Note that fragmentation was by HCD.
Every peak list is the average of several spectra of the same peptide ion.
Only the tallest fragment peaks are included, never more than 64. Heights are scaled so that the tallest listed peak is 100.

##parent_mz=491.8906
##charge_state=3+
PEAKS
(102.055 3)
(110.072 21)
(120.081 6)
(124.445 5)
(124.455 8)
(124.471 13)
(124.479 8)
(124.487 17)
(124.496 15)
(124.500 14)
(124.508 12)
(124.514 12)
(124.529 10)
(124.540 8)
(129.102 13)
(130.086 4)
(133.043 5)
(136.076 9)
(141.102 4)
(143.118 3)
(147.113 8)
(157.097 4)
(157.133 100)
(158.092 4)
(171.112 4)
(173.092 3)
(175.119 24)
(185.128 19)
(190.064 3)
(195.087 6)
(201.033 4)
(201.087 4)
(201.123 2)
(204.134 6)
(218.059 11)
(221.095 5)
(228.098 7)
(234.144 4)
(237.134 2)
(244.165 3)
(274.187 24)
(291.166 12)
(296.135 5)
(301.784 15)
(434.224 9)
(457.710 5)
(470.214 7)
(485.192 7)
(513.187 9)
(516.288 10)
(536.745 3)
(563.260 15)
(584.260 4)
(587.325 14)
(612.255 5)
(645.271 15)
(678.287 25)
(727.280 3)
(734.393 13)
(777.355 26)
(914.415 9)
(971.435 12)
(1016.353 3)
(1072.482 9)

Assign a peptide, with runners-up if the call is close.
ALGC[Carbamidomethyl]TGHVDC[Carbamidomethyl]EVR
Match confidence: 0.99

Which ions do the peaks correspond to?
E immonium 102.055 | H immonium 110.072 | C(cam) immonium 133.043 | internal LG-CO 143.118 | a2+ 157.133 | y1-NH3+ 158.092 | internal LG 171.112 | y1+ 175.119 | b2+ 185.128 | internal GC[Carbamidomethyl]-CO 190.064 | internal GH 195.087 | internal GC[Carbamidomethyl] 218.059 | internal HV 237.134 | y2+ 274.187 | internal TGH 296.135 | y7++ 457.710 | y9++ 536.745 | y4+ 563.260 | y11++ 645.271 | y5+ 678.287 | y6+ 777.355 | y7+ 914.415 | y8+ 971.435 | y9+ 1072.482

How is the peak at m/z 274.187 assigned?
Peak at m/z 274.187, assigned y2+: the last 2 residues (VR), charge 1+.